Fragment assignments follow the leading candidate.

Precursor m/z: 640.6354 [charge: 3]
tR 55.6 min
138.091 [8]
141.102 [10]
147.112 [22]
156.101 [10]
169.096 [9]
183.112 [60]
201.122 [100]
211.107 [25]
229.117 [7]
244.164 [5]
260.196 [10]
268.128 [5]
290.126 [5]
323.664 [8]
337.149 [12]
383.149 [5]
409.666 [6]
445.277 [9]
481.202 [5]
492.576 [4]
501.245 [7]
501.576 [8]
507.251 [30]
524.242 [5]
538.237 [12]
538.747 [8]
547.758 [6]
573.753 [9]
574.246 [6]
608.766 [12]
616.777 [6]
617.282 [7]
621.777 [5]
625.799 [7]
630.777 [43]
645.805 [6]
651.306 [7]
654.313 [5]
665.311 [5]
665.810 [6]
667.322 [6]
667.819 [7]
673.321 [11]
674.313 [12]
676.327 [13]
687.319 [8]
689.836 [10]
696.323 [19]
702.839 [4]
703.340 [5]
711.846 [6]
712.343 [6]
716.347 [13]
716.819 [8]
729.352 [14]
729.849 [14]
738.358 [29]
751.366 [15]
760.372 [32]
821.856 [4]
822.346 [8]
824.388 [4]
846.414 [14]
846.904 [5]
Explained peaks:
| m/z | ion |
|---|---|
| 201.122 | a2 |
| 760.372 | y15^2 |
| 211.107 | b2-H2O |
| 147.112 | y1 |
| 751.366 | y15-H2O^2 |
| 676.327 | y13^2 |
| 260.196 | y2 |
| 445.277 | y4 |
| 229.117 | b2 |
| 667.819 | y13-NH3^2 |
| 625.799 | y12^2 |
| 712.343 | y14^2 isotope |
| 711.846 | y14^2 |
| 547.758 | y10^2 |
| 667.322 | y13-H2O^2 |
| 703.340 | y14-H2O^2 isotope |
| 268.128 | b3-H2O |
| 702.839 | y14-H2O^2 |
Putative IDs: {"EVGDPATGVPIGNTEANLK with a calcium ion in place of two protons (+37.947 Da) (unlocalised)": "very likely, 90%"}
Protein: Rubrerythrin (rbr, A0A0K2GJA4); Measured neutral mass: 1918.884 Da

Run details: Sample: Nitrospira moscoviensis. Sample conditions: run type: fraction series; strain: M-1; genome: NZ_CP011801.1; material: cells; medium: NOB mineral salts medium with nitrite; setting: membrane bioreactor, steady state; extract: soluble protein fraction, high pH reversed-phase fractionated; fraction: high pH fraction 2. Peptides were generated by digestion with trypsin. Recorded on Q Exactive.